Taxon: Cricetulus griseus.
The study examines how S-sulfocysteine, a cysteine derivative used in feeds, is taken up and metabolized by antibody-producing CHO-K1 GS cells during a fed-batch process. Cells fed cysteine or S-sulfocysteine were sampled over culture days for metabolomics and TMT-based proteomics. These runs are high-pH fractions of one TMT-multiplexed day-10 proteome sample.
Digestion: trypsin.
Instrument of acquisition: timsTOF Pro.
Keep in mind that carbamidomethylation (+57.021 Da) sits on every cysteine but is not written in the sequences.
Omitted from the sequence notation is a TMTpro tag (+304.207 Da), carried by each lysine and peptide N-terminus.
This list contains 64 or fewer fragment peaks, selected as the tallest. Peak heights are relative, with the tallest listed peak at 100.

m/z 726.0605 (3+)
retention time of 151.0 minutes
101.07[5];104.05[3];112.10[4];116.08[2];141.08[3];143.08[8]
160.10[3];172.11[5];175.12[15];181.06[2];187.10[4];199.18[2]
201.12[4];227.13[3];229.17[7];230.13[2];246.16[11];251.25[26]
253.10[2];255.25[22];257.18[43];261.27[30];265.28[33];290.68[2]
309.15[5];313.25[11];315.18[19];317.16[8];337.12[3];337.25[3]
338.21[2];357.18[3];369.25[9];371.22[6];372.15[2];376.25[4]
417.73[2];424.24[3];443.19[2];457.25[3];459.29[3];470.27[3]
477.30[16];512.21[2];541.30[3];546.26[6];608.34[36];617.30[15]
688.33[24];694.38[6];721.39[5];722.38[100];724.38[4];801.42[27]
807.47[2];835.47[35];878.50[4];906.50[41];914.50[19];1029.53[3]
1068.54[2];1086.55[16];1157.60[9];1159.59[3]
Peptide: ATMNLALAGDILAAGQDAR
Confidence in the match: secure
PTMs: only the fixed ones
Calculated monoisotopic mass: 2175.1642 Da
Precursor error: -2.1 ppm
Bonds covered: 16 of 18
From protein: Prolactin regulatory element-binding protein (Preb, G3GXS8)
Position in protein: 71-89
Measured neutral mass: 2175.160 Da
Assigned peaks:
m/z 722.38: b4
m/z 906.50: b6
m/z 608.34: b3
m/z 835.47: b5
m/z 801.42: y8
m/z 688.33: y7
m/z 914.50: y9
m/z 1086.55: y11
m/z 477.30: b2
m/z 175.12: y1
m/z 617.30: y6
m/z 246.16: y2
m/z 1157.60: y12
m/z 369.25: int LALA
m/z 546.26: y5
m/z 694.38: a4
m/z 309.15: y6²⁺
m/z 376.25: b1
m/z 878.50: a6
m/z 104.05: imm. M
m/z 1029.53: y10
m/z 357.18: int LAGD
m/z 459.29: b2-H2O
m/z 372.15: int AGQD
m/z 1068.54: y11-H2O
m/z 807.47: a5